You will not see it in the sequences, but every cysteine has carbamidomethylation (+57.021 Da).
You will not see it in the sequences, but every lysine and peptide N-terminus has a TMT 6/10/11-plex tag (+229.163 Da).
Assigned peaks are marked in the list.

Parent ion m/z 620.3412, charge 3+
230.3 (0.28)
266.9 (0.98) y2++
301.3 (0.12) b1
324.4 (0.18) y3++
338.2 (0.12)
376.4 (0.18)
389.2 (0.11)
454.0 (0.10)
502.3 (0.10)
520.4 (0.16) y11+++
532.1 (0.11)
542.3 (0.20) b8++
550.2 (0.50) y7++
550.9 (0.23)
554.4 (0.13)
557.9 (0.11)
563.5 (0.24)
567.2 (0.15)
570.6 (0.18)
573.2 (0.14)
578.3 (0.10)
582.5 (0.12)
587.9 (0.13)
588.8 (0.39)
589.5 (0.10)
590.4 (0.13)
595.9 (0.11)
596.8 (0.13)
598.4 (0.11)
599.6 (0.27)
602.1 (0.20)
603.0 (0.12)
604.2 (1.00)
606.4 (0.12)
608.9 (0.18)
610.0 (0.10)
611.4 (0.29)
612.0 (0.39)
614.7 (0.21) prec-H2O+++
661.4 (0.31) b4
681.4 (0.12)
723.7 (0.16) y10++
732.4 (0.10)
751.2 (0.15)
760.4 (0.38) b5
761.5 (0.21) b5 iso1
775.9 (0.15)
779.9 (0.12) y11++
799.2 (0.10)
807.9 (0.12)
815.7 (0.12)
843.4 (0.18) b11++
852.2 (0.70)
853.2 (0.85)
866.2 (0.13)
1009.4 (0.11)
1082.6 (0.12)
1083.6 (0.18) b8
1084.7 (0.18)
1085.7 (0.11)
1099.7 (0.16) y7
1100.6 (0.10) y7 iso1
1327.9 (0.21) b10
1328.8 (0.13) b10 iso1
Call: AISCVPPEEDKR
ID confidence: 0.99
Calculated monoisotopic mass: 1858.0024 Da
Mass error: -0.4 ppm
Backbone bonds with an ion: 8 of 11
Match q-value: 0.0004
Source protein: Uncharacterized protein (PAPYR_11591, A0ABQ8U3E5)
Residues: 342-353
Residues the ladder does not order: S3-C4, P6-E8

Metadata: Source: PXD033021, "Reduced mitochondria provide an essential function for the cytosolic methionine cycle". Sample from Paratrimastix pyriformis. Sample conditions: material: cells; tmt channels: differential centrifugation subcellular fractions (LOPIT). The peptides come from proteins digested with trypsin. Spectra from Orbitrap Fusion, fragmentation method CID. Low-resolution MS/MS; allow 0.5 m/z on fragment masses.